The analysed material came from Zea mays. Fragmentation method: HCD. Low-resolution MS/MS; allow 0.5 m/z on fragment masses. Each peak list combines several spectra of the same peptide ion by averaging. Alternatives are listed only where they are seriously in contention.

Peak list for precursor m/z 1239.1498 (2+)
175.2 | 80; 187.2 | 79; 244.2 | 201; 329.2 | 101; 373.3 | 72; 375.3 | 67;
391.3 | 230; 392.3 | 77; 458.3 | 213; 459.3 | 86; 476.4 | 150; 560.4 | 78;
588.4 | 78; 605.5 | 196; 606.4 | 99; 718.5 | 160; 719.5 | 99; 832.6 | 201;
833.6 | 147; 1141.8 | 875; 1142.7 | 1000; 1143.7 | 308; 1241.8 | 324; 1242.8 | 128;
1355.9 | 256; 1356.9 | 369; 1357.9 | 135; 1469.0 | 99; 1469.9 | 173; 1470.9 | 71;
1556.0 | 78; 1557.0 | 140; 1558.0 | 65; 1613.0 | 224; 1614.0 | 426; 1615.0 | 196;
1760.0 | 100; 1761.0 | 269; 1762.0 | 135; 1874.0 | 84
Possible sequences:
1. DVNEFLFGSLDVPLVNLETSLR (prob. 99%)
PTMs: none | Calculated monoisotopic mass: 2476.2850 Da | Intensity explained: 37% | Backbone bonds with an ion: 11 of 21 | Residues the ladder does not order: D1-N3, F5-F7, D11-V12, P13-V15, N16-E18, S20-L21
Assigned peaks: 175.2: y(1) | 187.2: a(2) | 329.2: b(3) | 375.3: y(3) | 458.3: b(4) | 476.4: y(4) | 605.5: y(5) or b(5) | 718.5: b(6) or y(6) | 832.6: y(7) | 1141.8: y(10) | 1355.9: y(12) | 1469.0: y(13) | 1556.0: y(14) | 1613.0: y(15) | 1760.0: y(16) or b(16)